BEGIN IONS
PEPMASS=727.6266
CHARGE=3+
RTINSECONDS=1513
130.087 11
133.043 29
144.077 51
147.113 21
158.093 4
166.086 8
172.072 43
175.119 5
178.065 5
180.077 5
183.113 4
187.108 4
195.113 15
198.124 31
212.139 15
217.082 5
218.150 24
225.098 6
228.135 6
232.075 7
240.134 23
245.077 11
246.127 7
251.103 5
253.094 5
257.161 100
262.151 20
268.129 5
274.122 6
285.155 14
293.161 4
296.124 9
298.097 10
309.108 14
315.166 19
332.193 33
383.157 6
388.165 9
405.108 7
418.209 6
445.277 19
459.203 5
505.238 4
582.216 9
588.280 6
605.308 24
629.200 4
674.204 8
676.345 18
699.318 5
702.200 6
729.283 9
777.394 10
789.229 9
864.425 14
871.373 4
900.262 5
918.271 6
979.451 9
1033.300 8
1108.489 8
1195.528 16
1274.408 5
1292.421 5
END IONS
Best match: (cam)-NLDEC(cam)C(cam)HSEDSTAC(cam)LNAK
Confidence: fairly high
Chemical formula: C83H133N27O36S3; Monoisotopic mass: 2179.8569 Da; Precursor mass error: +0.5 ppm; Explained intensity: 68%; Protein match: Vitamin D-binding protein (GC, F6T0P6); Protein positions: 385-402; Neutral mass: 2179.858 Da
Matched peaks: 130.087 (y1-NH3); 133.043 (immonium C(cam)); 144.077 (a1); 147.113 (y1); 172.072 (b1); 217.082 (SE internal); 218.150 (y2); 225.098 (HS internal); 228.135 (LN internal); 232.075 (AC(cam) internal); 245.077 (DE internal); 246.127 (C(cam)L-CO internal); 257.161 (a2); 268.129 (b2-NH3); 274.122 (C(cam)L internal); 285.155 (b2); 298.097 (C(cam)H internal); 315.166 (y3-NH3); 332.193 (y3); 383.157 (b3-NH3); 388.165 (C(cam)LN internal); 405.108 (DEC(cam) internal); 445.277 (y4); 459.203 (AC(cam)LN internal); 588.280 (y5-NH3); 605.308 (y5); 676.345 (y6); 777.394 (y7); 864.425 (y8); 979.451 (y9); 1108.489 (y10); 1195.528 (y11)

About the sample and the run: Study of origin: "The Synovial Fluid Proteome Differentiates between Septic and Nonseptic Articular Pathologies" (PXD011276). The sample material stems from Equus caballus. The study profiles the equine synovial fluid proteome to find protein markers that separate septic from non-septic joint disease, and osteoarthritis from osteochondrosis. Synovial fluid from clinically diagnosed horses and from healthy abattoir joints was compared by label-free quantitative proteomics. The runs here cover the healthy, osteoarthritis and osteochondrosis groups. Sample details: material: synovial fluid; health: healthy; collection: post mortem, abattoir; extract: ProteoMiner low-abundance protein enrichment, on-bead tryptic digest. Digestion enzyme: trypsin. For these measurements the instrument was Q Exactive.